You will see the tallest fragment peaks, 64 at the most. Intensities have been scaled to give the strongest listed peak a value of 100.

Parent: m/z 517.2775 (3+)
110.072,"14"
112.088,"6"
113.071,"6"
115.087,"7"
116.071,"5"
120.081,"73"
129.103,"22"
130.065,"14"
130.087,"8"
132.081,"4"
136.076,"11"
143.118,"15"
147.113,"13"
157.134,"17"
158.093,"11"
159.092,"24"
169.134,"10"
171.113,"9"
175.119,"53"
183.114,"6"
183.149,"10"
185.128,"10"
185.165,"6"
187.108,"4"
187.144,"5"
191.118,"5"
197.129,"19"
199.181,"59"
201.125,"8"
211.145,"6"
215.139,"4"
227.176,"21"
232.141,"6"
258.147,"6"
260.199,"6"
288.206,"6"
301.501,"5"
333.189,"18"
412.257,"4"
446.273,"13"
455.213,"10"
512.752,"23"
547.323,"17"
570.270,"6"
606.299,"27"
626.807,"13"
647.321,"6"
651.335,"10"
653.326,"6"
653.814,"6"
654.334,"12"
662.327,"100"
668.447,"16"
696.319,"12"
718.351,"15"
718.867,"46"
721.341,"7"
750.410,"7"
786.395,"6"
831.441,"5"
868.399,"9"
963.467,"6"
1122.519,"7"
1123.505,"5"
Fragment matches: immonium R-NH3 (112.088), immonium F (120.081), internal-LA-CO (157.134), y1-NH3 (158.093), immonium W (159.092), y1 (175.119), internal-LA (185.128), a2 (199.181), b2 (227.176), y8^2 (512.752), y9^2 (570.270), y5 (606.299), y10^2 (626.807), y11-H2O^2 (653.326), y11-NH3^2 (653.814), y11^2 (662.327), y12^2 (718.867), y7 (868.399)
Interpretation: ILALDRFDGTSWR, near certain, 99%
Elemental formula: C70H108N20O20; Calculated mass: 1548.8049 Da; Precursor error: +3.7 ppm; Bond coverage: 8 of 12; Source protein: DUF3488 and transglutaminase-like domain-containing protein (OGH68_09155, A0ABY6I3S4)

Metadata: The specimen is from Streptomyces peucetius subsp. caesius. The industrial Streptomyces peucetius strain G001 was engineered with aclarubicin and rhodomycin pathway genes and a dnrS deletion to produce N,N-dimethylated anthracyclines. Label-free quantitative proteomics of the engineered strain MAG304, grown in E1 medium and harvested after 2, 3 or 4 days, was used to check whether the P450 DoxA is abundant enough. The protease used was trypsin. Run on Q Exactive HF, fragmented with HCD.